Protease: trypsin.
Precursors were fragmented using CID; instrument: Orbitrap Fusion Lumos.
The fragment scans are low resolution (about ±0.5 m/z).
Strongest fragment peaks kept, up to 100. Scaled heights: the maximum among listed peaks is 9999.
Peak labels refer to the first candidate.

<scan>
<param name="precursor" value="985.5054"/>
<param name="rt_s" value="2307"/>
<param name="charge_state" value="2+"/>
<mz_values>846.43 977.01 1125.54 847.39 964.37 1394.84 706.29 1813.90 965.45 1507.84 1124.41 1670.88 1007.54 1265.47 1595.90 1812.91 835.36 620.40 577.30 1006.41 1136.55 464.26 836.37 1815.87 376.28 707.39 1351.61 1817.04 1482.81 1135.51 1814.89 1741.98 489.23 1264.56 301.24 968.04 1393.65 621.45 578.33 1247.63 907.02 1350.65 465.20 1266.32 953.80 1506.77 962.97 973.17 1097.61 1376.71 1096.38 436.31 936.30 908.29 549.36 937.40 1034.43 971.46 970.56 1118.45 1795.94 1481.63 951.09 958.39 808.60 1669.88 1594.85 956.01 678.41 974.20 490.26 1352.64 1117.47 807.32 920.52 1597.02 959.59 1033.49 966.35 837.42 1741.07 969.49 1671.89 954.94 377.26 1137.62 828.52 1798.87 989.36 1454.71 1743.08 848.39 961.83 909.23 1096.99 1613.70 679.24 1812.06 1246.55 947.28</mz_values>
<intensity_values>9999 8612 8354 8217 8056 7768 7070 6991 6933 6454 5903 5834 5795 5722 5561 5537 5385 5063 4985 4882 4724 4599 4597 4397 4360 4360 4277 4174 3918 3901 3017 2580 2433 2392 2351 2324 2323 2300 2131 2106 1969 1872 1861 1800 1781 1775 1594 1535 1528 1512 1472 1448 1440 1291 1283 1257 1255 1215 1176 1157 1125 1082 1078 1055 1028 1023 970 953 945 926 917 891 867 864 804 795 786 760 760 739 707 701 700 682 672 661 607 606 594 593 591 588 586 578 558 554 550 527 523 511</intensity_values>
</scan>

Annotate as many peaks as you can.
376.28: y1 +K[+229.1629]; 489.23: y2 +L; 620.40: y3 +M; 846.43: y5 +PE; 1006.41: y6 +C[+57.0215]; 1135.51: y7 +E; 1264.56: y8 +E; 1393.65: y9 +E; 1506.77: y10 +L; 1669.88: y11 +Y; 301.24: b1 +[+229.1629]-A; 464.26: b2 +Y; 577.30: b3 +L; 706.29: b4 +E; 835.36: b5 +E; 964.37: b6 +E; 1124.41: b7 +C[+57.0215]; 1350.65: b9 +PE; 1481.63: b10 +M; 828.52: y5-H2O; 989.36: y6-NH3; 1117.47: y7-H2O; 1118.45: y7-NH3; 1246.55: y8-H2O; 436.31: a2; 549.36: a3; 678.41: a4; 807.32: a5; 377.26: y1 isotope; 465.20: b2 isotope; 490.26: y2 isotope; 578.33: b3 isotope; 621.45: y3 isotope

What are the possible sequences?
[+229.1629]-AYLEEEC[+57.0215]PEMLK[+229.1629], probability 0.99

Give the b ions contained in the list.
b1, b2, b3, b4, b5, b6, b7, b9 and b10.

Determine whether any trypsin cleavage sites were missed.
None.

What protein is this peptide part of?
Zinc-alpha-2-glycoprotein (Azgp1, Q64726), residues 175 to 186.

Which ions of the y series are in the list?
y1, y2, y3, y5, y6, y7, y8, y9, y10 and y11.